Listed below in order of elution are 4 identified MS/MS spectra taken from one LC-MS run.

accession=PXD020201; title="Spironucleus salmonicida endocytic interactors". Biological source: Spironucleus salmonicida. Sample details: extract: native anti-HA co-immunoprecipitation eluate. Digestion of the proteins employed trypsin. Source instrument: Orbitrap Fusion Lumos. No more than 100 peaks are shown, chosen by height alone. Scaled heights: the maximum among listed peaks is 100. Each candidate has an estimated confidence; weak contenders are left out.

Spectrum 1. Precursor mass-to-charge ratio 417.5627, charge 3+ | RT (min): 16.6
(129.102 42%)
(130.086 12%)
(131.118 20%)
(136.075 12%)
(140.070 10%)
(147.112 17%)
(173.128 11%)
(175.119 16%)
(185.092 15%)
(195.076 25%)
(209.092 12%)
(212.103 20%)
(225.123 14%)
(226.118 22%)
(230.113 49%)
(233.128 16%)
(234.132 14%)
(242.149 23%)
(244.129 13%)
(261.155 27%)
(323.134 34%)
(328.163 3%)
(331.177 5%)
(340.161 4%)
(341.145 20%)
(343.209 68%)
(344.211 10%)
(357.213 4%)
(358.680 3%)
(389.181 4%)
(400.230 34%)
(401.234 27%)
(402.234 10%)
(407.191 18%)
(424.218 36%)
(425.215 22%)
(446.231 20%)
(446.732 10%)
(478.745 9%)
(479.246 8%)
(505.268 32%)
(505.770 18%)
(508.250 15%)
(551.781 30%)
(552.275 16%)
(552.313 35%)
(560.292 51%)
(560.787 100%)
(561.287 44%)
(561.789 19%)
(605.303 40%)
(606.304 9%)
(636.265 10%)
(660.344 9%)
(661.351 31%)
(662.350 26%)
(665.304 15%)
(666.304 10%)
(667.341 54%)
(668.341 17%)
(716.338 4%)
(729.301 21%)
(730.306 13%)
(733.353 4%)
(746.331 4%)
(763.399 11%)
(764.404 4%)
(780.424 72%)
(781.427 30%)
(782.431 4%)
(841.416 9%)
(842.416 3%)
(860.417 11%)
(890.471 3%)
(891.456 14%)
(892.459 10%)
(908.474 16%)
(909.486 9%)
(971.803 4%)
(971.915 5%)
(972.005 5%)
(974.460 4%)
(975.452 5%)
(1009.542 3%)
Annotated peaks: 147.112: y1 +K, 261.155: y2 +N, 424.218: y3 +Y, 552.313: y4 +K, 667.341: y5 +D, 780.424: y6 +L, 908.474: y7 +Q, 505.268: y8(2+) +T, 242.149: b2 +IQ, 129.102: y1-H2O, 130.086: y1-NH3, 244.129: y2-NH3, 407.191: y3-NH3, 763.399: y6-NH3, 890.471: y7-H2O, 891.456: y7-NH3, 446.231: y7-NH3(2+), 560.292: y9-H2O(2+), 560.787: y9-NH3(2+), 225.123: b2-NH3, 212.103: int QT-H2O, 230.113: int QT, 357.213: int LDK, 136.075: imm. Y, 446.732: y7-NH3(2+) M+1, 505.770: y8(2+) M+1, 561.287: y9-NH3(2+) M+1, 561.789: y9-NH3(2+) M+2, 668.341: y5 M+1, 764.404: y6-NH3 M+1, 781.427: y6 M+1, 782.431: y6 M+2, 892.459: y7-NH3 M+1
Shortlist:
1. IQTQLDKYNK | 0.99
Error: -0.3 ppm
Matched intensity: 54%
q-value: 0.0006
From protein: Dynamin (SS50377_14011, V6LP58)
Protein positions: 313-322
Order taken from the database: I1-Q2

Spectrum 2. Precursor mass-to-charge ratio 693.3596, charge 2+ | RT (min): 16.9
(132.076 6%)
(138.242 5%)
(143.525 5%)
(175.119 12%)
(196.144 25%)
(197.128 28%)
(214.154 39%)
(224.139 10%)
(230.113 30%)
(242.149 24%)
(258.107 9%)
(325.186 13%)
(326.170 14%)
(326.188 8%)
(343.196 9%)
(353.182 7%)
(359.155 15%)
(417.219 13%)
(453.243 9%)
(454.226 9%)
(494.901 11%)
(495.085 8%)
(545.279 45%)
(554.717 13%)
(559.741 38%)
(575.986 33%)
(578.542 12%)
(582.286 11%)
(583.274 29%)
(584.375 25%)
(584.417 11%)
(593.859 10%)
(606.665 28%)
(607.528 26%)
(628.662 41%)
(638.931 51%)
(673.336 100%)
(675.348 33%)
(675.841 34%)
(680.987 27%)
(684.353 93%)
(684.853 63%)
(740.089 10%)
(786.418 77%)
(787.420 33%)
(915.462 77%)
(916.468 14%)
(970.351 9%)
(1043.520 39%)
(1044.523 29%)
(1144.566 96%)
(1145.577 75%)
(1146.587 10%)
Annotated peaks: 175.119: y1 +R, 417.219: y3 +NQ, 545.279: y4 +Q, 673.336: y5 +Q, 786.418: y6 +I, 915.462: y7 +E, 1043.520: y8 +Q, 1144.566: y9 +T, 242.149: b2 +QL, 343.196: b3 +T, 224.139: b2-H2O, 325.186: b3-H2O, 326.170: b3-NH3, 453.243: b4-H2O, 454.226: b4-NH3, 582.286: b5-H2O, 583.274: b5-NH3, 214.154: a2, 684.353: prec-H2O(2+), 230.113: int TQ, 258.107: int QE, 359.155: int TQE, 684.853: prec-H2O(2+) M+1, 787.420: y6 M+1, 916.468: y7 M+1, 1044.523: y8 M+1, 1145.577: y9 M+1, 1146.587: y9 M+2
Shortlist:
1. QLTQEIQQNQR | 0.99
Error: -0.9 ppm
Matched intensity: 66%
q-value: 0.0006
From protein: Kinase (SS50377_18486, V6LCH9)
Protein positions: 647-657
Order taken from the database: Q1-L2, N9-Q10

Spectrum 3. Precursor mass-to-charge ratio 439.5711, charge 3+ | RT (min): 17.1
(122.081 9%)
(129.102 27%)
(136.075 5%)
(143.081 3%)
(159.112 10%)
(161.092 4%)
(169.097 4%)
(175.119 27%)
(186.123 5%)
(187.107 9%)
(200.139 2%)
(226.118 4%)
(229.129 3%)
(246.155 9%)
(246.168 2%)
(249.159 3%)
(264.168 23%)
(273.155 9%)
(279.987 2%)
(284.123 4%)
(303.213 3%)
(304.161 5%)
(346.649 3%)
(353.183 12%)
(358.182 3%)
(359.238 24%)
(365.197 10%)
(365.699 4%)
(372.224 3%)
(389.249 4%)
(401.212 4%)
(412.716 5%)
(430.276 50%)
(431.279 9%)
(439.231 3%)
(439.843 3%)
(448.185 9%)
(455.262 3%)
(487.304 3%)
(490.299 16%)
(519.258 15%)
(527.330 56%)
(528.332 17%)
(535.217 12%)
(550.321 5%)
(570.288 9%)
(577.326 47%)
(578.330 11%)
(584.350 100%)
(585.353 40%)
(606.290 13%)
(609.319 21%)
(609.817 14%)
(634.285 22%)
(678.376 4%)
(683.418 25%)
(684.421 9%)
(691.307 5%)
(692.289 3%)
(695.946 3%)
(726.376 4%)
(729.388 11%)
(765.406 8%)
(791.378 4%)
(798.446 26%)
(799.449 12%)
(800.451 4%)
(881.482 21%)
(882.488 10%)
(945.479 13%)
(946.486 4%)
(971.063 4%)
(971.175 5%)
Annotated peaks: 175.119: y1 +R, 246.155: y2 +A, 359.238: y3 +L, 430.276: y4 +A, 527.330: y5 +P, 264.168: y5(2+), 584.350: y6 +G, 683.418: y7 +V, 798.446: y8 +D, 945.479: y9 +M[+15.9949], 609.319: y12(2+) +SGK, 187.107: b2 +VS, 372.224: b4 +GK, 519.258: b5 +M[+15.9949], 634.285: b6 +D, 229.129: y2-NH3, 881.482: y9-CH4SO, 169.097: b2-H2O, 226.118: b3-H2O, 455.262: b5-CH4SO, 570.288: b6-CH4SO, 726.376: b8-CH4SO, 159.112: a2, 606.290: a6, 186.123: int GK, 273.155: int SGK, 448.185: int GKM[+15.9949]D, 431.279: y4 M+1, 528.332: y5 M+1, 585.353: y6 M+1, 609.817: y12(2+) M+1, 684.421: y7 M+1, 799.449: y8 M+1, 800.451: y8 M+2, 882.488: y9-CH4SO M+1, 946.486: y9 M+1
Shortlist:
1. VSGKM[+15.9949]DVGPALAR | 0.99
Error: -0.3 ppm
Matched intensity: 71%
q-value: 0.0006
Order taken from the database: G3-K4

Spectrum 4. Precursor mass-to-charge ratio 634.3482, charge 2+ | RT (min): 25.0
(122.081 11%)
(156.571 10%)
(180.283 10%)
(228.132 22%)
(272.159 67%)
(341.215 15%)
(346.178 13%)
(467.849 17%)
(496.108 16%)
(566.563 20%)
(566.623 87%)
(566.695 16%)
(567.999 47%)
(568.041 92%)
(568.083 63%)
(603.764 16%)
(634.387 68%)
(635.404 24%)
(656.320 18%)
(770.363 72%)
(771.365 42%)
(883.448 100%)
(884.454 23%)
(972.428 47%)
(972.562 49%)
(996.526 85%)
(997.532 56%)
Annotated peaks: 656.320: y6, 770.363: y7 +N, 883.448: y8 +L, 996.526: y9 +L, 272.159: b3 +SAI, 341.215: int LLN, 771.365: y7 M+1, 884.454: y8 M+1, 997.532: y9 M+1
Shortlist:
1. SAILLNYSTTGK | 0.90
Error: -0.1 ppm
Matched intensity: 43%
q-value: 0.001
From protein: Uncharacterized protein (SS50377_16708, V6LGK9)
Protein positions: 379-390
Order taken from the database: S1-I3, Y7-K12